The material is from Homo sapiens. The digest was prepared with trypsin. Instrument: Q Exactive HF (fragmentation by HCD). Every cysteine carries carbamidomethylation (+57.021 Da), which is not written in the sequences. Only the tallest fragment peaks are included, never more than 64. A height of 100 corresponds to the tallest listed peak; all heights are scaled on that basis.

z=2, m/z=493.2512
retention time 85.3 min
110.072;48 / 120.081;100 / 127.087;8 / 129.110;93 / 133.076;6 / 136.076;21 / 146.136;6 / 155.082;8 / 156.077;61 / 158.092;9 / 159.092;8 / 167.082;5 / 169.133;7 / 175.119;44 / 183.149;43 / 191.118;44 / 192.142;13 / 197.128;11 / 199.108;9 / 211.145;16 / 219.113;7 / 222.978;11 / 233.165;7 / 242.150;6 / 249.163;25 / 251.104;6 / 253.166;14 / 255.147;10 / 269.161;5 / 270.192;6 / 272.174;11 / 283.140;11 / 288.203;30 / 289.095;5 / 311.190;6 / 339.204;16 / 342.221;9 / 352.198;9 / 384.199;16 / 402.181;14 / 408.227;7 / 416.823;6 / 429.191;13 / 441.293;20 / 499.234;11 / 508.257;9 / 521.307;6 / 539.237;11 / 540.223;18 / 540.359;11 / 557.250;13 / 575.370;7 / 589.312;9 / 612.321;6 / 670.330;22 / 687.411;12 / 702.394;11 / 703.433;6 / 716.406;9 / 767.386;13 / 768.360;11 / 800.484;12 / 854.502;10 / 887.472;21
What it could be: {"AFPLQCIH": "99%"}
Chemical formula: C45H68N12O11S; Error: +2.8 ppm; Share of listed intensity explained: 39%; Bonds covered: 6 of 7; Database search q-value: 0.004; From protein: Kinesin-like protein KIF21A (KIF21A, Q7Z4S6); Position in protein: 1334-1341; Precursor neutral mass: 984.488 Da; Termini: one end was not made by the enzyme
Explained peaks:
120.081: Imm-F
156.077: y1
110.072: Imm-H
191.118: a2
670.330: y5
540.223: y4-NH3
339.204: int. PLQ
384.199: y6++
402.181: int. LQC
557.250: y4
429.191: y3
767.386: y6
499.234: int. PLQC
539.237: y4-H2O
219.113: b2
612.321: int. PLQCI
269.161: y2